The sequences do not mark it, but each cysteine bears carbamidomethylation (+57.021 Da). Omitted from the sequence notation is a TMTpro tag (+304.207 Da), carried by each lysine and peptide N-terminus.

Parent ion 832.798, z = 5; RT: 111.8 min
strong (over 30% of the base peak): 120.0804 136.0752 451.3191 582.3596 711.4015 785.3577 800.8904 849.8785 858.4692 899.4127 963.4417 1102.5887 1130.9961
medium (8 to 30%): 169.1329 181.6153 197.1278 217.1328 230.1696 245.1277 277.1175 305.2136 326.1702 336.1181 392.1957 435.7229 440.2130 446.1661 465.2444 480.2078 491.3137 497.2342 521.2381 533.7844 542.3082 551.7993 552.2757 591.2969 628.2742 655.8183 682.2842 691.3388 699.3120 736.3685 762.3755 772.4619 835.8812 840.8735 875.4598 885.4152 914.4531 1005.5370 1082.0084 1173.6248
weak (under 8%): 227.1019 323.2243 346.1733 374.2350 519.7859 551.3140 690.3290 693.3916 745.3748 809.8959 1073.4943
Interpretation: LERS(ph)PVDESGDEVQYGDVPVENGMAPFFEMK - 99%
Elemental formula: C167[13C]14H278N39[15N]4O62PS2
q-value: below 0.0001
Protein's organism: Homo sapiens
Explained peaks:
mz,ion
849.88,b12^2
451.32,y1
582.36,y2
785.36,b11^2
1102.59,y6
120.08,imm. F
963.44,b14^2
711.40,y3
1131.00,b17^2
899.41,b13^2
800.89,b12-H3PO4^2
858.47,y4
136.08,imm. Y
217.13,int PF-CO
591.30,b7^2
772.46,b4-H3PO4
736.37,b11-H3PO4^2
169.13,int PV-CO
1082.01,b17-H3PO4^2
245.13,int PF
326.17,int PVE
914.45,b14-H3PO4^2
497.23,int PVENG
336.12,int YGD
197.13,int PV
655.82,b8^2
533.78,b6^2
551.80,y6^2
521.24,int PFFE
1173.62,y7
277.12,int FE
840.87,b12-H2O^2
440.21,int PVEN
305.21,whole tag
1005.54,y5
628.27,int PVENGM
392.20,int PFF
542.31,b7-H3PO4^2
435.72,b4^2
693.39,y3-H2O
690.33,b9-H2O^2
1073.49,b16^2

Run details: The sample under study is from Homo sapiens. Experimental condition: strain: RPE1; material: cells; tmt mix: wild type and Cdh1 mutant, barasertib and untreated. Cleavage enzyme: trypsin. Fragmentation was carried out by HCD, with Orbitrap Eclipse as the instrument.